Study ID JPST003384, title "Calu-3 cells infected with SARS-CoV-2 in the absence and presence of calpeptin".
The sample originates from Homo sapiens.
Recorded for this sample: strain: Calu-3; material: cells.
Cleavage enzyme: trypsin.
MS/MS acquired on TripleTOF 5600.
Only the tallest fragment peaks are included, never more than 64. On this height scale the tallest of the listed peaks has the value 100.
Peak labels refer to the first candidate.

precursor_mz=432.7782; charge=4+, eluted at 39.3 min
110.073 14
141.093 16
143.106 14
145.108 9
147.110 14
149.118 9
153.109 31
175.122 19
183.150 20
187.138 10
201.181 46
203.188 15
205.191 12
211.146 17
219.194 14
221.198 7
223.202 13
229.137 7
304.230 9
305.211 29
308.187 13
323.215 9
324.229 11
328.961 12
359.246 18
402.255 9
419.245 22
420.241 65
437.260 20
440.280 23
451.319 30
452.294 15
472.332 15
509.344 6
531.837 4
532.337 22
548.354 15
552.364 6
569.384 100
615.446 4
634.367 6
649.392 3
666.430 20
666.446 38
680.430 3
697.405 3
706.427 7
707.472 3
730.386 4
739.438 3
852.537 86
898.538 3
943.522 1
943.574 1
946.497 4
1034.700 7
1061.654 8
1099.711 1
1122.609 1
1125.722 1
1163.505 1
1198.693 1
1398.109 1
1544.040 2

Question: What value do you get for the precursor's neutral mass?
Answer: 1727.084 Da, i.e. (m/z − 1.00728) × 4.

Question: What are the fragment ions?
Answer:
- 175.12: y1 +R
- 359.25: y3 +LA
- 472.33: y4 +L
- 569.38: y5 +P
- 666.43: y6 +P
- 420.24: b1 +[iTRAQ8plex]-D
- 852.54: b2 +K[iTRAQ8plex]
- 531.84: b4 2+ +PL
- 552.36: y5-NH3
- 649.39: y6-NH3
- 324.23: int. PLL

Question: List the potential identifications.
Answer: [iTRAQ8plex]-DK[iTRAQ8plex]PLPPLLAR, secure

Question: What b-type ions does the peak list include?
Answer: b1, b2 and b4.